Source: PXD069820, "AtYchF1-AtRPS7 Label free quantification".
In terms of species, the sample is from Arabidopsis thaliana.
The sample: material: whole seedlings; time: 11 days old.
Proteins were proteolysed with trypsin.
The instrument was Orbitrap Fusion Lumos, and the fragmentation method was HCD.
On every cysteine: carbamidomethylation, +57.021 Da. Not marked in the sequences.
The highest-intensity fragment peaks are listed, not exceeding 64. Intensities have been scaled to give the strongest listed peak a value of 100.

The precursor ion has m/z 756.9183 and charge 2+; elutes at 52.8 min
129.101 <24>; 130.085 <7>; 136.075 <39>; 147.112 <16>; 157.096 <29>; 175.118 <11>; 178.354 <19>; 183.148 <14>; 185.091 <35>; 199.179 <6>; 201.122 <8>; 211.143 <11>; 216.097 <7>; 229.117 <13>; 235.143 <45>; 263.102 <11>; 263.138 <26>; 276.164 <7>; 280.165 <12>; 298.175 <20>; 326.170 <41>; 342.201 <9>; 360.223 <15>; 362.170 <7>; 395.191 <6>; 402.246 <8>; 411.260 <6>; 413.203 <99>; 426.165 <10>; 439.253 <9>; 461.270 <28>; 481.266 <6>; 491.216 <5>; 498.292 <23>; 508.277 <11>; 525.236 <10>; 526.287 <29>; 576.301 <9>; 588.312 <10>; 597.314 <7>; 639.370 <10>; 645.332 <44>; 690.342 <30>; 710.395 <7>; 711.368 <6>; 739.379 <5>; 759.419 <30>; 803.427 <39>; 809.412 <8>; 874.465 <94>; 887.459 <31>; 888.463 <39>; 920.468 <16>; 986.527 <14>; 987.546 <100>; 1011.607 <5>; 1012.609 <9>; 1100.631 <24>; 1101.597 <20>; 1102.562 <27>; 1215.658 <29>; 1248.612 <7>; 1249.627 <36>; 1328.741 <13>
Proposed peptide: SPLDIIAINDTGGVK (prob. 0.99)
Modified residues: none
Mass error: +1.7 ppm
Bonds covered: 11 of 14
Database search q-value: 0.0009
Observed mass: 1511.822 Da
Cleavage: one end was not made by the enzyme
Peak identities:
987.546 y(10)
413.203 b(4)
874.465 y(9)
326.170 int PLD
803.427 y(8)
1249.627 b(13)-H2O
185.091 b(2)
690.342 y(7)
1215.658 y(12)
526.287 b(5)
157.096 a(2)
461.270 y(5)
129.101 y(1)-H2O
1100.631 y(11)
498.292 a(5)
298.175 b(3)
147.112 y(1)
360.223 y(4)
183.148 int PL-CO
229.117 int LD
1328.741 y(13)
280.165 b(3)-H2O
508.277 b(5)-H2O
211.143 int PL
639.370 b(6)
439.253 int PLDI
576.301 y(6)
342.201 int LDI
201.122 int LD-CO
130.085 y(1)-NH3
216.097 int TGG
395.191 b(4)-H2O